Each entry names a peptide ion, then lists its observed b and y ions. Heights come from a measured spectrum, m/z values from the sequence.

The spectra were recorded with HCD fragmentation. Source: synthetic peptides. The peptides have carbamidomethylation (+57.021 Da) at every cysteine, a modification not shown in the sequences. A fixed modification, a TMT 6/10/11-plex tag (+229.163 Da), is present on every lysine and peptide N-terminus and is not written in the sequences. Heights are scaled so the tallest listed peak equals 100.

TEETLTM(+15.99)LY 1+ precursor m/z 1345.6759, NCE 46
331.218	50	b1
460.260	89	b2
589.303	100	b3
690.351	47	b4
803.435	10	b5
904.482	2	b6

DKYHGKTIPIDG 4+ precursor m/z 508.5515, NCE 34
191.066	10	y2
304.150	1	y3
334.864	3	b4^3+
345.197	4	b1
351.731	2	b2^2+
353.871	5	b5^3+
401.203	13	y4
433.263	10	b3^2+
472.957	9	b6^3+
501.792	8	b4^2+
506.640	45	b7^3+
544.334	100	b8^3+
576.685	6	b9^3+
614.380	11	b10^3+
652.722	3	b11^3+
815.998	1	b8^2+

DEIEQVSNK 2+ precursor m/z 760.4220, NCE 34
345.197	100	b1
376.276	28	y1
474.240	17	b2
490.319	10	y2
577.351	23	y3
587.324	8	b3
588.327	2	y8^2+
676.419	9	y4
716.366	12	b4
804.478	9	y5
844.425	14	b5
933.520	9	y6
943.493	9	b6
1030.525	5	b7
1046.604	5	y7
1144.568	4	b8
1175.647	32	y8